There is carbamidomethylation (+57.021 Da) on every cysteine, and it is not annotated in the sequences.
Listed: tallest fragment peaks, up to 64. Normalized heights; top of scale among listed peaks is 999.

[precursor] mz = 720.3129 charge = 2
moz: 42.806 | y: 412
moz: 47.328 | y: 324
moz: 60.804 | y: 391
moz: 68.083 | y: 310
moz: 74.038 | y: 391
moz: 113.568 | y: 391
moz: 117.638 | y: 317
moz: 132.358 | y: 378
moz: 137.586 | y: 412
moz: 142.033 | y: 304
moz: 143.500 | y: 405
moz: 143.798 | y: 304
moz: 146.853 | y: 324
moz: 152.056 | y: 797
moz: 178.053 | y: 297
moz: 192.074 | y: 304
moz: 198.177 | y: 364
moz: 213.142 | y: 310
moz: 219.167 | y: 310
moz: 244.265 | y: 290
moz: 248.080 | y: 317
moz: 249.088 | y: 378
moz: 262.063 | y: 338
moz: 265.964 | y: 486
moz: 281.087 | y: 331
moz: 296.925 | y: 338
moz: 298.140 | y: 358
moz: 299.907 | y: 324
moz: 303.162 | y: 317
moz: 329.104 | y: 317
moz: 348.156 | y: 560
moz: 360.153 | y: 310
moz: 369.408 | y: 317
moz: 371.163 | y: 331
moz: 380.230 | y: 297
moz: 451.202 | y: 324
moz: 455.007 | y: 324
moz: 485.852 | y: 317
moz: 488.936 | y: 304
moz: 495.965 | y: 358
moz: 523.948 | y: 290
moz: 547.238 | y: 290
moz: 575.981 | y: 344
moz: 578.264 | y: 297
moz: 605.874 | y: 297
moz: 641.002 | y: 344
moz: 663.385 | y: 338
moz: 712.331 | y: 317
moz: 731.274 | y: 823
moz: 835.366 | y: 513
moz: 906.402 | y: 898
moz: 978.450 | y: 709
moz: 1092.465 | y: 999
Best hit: M(ox)TVDAAGTCAEAAR
Confidence: highly likely
PTMs: oxidation on M1
Elemental formula: C55H94N18O23S2
Calculated monoisotopic mass: 1438.6181 Da
Share of listed intensity explained: 16%
Bonds covered: 4 of 13
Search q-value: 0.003
Matched peaks: 249.09 b(2), 348.16 b(3), 835.37 y(8), 906.40 y(9), 1092.47 y(11)

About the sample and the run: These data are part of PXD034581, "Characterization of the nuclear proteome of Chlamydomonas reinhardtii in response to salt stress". The specimen is from Chlamydomonas reinhardtii. Recorded for this sample: strain: CC-503 cw92 mt+; material: cells; extract: nuclear proteins; medium: TAP medium; time: 24 h. Digestion protease: trypsin. The instrument was maXis.